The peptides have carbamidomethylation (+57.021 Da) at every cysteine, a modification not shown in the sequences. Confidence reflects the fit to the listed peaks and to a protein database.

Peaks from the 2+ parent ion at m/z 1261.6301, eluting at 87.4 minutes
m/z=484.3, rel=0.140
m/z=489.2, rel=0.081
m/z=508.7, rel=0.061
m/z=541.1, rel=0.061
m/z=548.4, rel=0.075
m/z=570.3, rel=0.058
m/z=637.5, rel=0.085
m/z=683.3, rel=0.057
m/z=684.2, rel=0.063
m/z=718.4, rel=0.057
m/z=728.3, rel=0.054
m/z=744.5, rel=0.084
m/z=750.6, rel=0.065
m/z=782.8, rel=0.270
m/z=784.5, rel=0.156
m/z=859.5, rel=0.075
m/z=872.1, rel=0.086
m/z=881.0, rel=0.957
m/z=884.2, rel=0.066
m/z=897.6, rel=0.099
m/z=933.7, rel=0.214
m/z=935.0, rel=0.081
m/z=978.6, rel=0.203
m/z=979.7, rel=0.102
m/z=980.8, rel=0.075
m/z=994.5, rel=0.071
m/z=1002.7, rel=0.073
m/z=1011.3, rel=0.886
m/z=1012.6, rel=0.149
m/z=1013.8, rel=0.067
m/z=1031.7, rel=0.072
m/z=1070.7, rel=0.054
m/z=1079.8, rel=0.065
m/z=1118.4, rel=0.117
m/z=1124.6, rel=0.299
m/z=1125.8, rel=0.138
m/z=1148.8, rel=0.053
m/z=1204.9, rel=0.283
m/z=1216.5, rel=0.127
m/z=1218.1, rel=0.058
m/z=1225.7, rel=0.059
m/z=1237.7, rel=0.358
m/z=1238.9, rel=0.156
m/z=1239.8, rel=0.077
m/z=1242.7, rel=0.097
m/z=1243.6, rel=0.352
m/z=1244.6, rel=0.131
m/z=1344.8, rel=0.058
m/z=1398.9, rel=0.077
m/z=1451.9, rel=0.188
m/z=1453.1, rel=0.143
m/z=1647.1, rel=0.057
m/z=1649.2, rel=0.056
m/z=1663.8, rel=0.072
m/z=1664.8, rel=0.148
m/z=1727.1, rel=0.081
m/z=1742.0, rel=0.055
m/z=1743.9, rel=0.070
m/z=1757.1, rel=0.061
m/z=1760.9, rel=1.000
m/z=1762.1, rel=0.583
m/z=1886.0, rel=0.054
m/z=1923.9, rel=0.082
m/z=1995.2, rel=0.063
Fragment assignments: 683.3 = y6 | 897.6 = y8 +DV | 1124.6 = y10 +IN | 1237.7 = y11 +I | 1451.9 = y13 +TI | 1663.8 = y15 +PD | 1760.9 = y16 +P | 881.0 = y16 2+ | 1923.9 = y17 +Y | 1118.4 = y20 2+ +TIP | 859.5 = b8 | 1398.9 = b13 | 994.5 = y9-NH3 | 1743.9 = y16-NH3 | 872.1 = y16-H2O 2+ | 484.3 = b5-H2O | 744.5 = b7-H2O | 1011.3 = y18 2+ or y9 | 1238.9 = y11 M+1 | 1453.1 = y13 M+1 | 1762.1 = y16 M+1
Match: DGDTIPYPPDTIIINDVGSNIHR
Conf.: 99%
Could also be: -
Modified residues: none
Monoisotopic mass: 2521.2449 Da
Explained intensity: 56%
Bond coverage: 9 of 22
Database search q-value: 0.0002
Observed mass: 2521.246 Da
Order not shown by the fragments: D1-D3, T4-P6, P9-D10, T11-I12, I14-N15, D16-V17, G18-R23

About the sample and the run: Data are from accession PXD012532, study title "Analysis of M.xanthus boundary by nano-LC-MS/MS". Biological source: Myxococcus xanthus DK 1622. Colony cells at interaction zone scraped from CTT agar, sonicated in PBS, reduced/alkylated, filter desalted, trypsin in-solution digest, ZipTip C18; nano-LC C18 (Reprosil) 120 min gradient, LTQ Orbitrap Velos Pro, DDA top10 CID. Conditions of this sample: strain: DK1622; material: colony cells from interaction zone; medium: CTT agar (1.5%); pairing: wild type with wild type (non-boundary); genotype: wild type. The proteins were cleaved with trypsin. The measurements used LTQ Orbitrap Velos as the mass spectrometer and CID for fragmentation. Fragment masses are of low resolution, good to about 0.5 m/z.